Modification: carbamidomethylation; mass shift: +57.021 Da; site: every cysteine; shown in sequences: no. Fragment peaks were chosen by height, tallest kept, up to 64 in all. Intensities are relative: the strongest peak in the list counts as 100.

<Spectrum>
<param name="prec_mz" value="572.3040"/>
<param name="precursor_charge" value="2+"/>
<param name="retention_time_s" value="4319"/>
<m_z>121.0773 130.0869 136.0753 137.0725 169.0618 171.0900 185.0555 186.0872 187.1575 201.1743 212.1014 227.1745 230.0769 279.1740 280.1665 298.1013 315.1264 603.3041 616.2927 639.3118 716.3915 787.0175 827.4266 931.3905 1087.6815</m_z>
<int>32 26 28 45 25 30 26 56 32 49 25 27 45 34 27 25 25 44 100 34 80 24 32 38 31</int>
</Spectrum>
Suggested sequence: ANELLQEAQK (confidence 90%)
Chemical formula: C48H82N14O18; Calculated mass: 1142.5932 Da; Intensity explained: 30%; Bonds covered: 4 of 9; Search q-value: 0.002; Source protein: Uncharacterized protein (PHYPA_023596, A9SRQ5); Residues: 326-335; Species: Physcomitrium patens; Precursor neutral mass: 1142.593 Da; Stretches of unproven order: A1-N2, Q6-K10
Marked peaks: 603.3041 is y5; 716.3915 is y6; 186.0872 is b2; 315.1264 is b3; 130.0869 is y1-NH3; 169.0618 is b2-NH3; 298.1013 is b3-NH3

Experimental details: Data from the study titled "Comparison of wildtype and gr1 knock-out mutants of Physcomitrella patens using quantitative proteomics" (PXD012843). The sample comes from Physcomitrium patens. Conditions of this sample: material: protonema; treatment: high light; time: 1 h; mixed genotypes: wild type background (plastid roGFP2 sensor line) and gr1 knockout. For digestion, trypsin was used. The peptide ions were fragmented by HCD; the mass spectrometer was Q Exactive.